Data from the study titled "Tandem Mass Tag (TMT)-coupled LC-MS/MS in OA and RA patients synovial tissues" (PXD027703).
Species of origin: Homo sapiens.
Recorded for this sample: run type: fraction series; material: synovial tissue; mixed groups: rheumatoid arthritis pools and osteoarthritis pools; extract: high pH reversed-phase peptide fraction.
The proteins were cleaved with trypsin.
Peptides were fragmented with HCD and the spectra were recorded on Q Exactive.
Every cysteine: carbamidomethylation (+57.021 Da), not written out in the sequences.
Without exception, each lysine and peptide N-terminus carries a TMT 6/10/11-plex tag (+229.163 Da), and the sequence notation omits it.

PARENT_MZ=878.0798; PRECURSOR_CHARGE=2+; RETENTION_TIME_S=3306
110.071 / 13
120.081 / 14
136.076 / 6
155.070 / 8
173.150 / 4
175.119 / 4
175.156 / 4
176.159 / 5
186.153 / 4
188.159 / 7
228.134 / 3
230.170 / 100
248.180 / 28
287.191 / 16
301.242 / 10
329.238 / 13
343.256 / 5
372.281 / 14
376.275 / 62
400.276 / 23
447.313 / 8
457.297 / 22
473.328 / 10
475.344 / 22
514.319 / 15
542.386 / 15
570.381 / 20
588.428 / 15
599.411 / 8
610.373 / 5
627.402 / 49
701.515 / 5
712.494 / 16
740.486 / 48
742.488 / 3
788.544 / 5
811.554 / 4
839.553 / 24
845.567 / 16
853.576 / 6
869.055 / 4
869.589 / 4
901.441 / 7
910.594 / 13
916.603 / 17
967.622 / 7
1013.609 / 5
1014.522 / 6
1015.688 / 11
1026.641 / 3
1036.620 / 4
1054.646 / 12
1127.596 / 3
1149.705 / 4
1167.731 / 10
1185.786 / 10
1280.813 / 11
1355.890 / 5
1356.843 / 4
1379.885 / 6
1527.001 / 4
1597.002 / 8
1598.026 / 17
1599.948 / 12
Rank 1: GLGLGIVAGSLLVK, 0.99
Mods: only the fixed ones
Cleavages seen: 13 of 13
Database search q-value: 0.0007
Protein's organism: Homo sapiens
Order not shown by the fragments: none
Labelled peaks: y1 (376.275), y2 (475.344), y3 (588.428), y4 (701.515), y5 (788.544), y6 (845.567), y7 (916.603), y10 (1185.786), y12 (1355.890), b1 (287.191), b2 (400.276), b3 (457.297), b4 (570.381), b5 (627.402), b6 (740.486), b7 (839.553), b8 (910.594), b9 (967.622), b10 (1054.646), b11 (1167.731), b12 (1280.813), b13 (1379.885), a2 (372.281), a4 (542.386), a5 (599.411), a6 (712.494), int(GLG) (228.134), whole tag (230.170)